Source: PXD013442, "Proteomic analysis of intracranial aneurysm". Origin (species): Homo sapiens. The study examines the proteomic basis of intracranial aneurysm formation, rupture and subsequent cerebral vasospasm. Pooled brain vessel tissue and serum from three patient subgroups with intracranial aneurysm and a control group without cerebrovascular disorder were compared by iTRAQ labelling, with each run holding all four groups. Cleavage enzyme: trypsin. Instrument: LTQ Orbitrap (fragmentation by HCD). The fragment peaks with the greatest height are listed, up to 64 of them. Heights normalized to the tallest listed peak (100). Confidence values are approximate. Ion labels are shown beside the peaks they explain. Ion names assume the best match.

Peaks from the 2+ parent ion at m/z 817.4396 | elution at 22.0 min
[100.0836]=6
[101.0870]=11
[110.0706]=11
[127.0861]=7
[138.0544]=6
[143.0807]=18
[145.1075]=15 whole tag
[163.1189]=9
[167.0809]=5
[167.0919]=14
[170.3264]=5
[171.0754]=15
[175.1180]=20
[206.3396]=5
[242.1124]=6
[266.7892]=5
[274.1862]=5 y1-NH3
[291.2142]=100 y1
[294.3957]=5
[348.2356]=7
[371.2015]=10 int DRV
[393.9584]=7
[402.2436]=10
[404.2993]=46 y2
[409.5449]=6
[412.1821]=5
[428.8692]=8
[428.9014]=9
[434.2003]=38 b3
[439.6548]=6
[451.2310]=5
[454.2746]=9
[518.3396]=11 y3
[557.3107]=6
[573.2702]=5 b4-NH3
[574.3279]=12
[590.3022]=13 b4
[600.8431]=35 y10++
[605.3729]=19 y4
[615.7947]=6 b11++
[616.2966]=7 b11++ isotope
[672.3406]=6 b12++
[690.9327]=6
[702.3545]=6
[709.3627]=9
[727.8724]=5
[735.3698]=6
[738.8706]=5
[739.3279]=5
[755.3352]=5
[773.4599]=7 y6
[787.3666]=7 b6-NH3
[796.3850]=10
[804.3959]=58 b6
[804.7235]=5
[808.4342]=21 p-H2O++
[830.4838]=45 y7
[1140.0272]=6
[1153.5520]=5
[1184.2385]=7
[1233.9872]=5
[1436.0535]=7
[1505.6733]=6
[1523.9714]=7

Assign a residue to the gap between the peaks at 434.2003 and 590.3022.
The gap is 156.1019, which matches arginine (R), residue mass 156.1011.

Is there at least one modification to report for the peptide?
Yes. Modification entry: an iTRAQ 4-plex tag on the N-terminus and an iTRAQ 4-plex tag on K13.

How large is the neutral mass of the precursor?
1632.865 Da, which is the difference m/z − 1.00728 multiplied by 2.

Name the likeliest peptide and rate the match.
[+144.1021]-SSDRVDGPASNLK[+144.1021] [very strong]

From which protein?
Collagen alpha-3(VI) chain (COL6A3, P12111), residues 952 to 964.

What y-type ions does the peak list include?
y1, y2, y3, y4, y6, y7 and y10.

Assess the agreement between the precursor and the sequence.
By calculation the m/z is 817.4410, which means an error of -1.7 ppm.